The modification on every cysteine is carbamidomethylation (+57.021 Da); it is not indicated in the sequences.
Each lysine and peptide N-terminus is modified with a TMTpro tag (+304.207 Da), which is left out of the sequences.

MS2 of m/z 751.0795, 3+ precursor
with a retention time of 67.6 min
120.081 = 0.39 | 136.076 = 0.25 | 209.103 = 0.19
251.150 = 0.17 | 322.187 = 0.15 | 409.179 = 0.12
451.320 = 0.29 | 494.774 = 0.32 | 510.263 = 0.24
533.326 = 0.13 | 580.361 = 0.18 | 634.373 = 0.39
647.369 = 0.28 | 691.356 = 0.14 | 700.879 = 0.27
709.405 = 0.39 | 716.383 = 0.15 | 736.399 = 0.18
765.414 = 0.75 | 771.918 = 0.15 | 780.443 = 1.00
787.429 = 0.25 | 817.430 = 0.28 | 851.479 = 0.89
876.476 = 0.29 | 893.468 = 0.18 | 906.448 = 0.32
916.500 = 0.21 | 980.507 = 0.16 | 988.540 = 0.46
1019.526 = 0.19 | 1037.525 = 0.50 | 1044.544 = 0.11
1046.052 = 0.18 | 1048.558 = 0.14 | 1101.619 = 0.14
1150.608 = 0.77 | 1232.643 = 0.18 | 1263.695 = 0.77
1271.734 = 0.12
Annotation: HA internal at 209.103; IH internal at 251.150; IHA internal at 322.187; y1 at 451.320; y6^2 at 494.774; y2 at 580.361; b3 at 634.373; b10^2 at 700.879; y3 at 709.405; b11^2 at 736.399; b4 at 765.414; b12^2 at 771.918; y4 at 780.443; y5 at 851.479; b5 at 893.468; b6 at 980.507; y6 at 988.540; b7 at 1037.525; y7 at 1101.619; b8 at 1150.608; b9 at 1263.695; y9 at 1271.734
Ranking:
* TLDMQSGIIHAAEEK, firm
PTMs: only the fixed ones | Formula: C85[13C]14H165N21[15N]4O31S | Precursor error: -0.4 ppm | Explained intensity: 69% | Cleavages seen: 12 of 14 | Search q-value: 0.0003 | From protein: 26S proteasome non-ATPase regulatory subunit 11 (Psmd11, Q8BG32) | Location: 209-223 | Taxon: Mus musculus | Precursor neutral mass: 2250.217 Da | Cleavage: one end was not made by the enzyme | Residues whose order the peaks leave open: T1-D3

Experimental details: Organism of origin: Mus musculus. The sample: extract: streptavidin-enriched biotinylated proteins; fraction: fraction 5. The protein sample was treated with trypsin for digestion. Fragmented using HCD.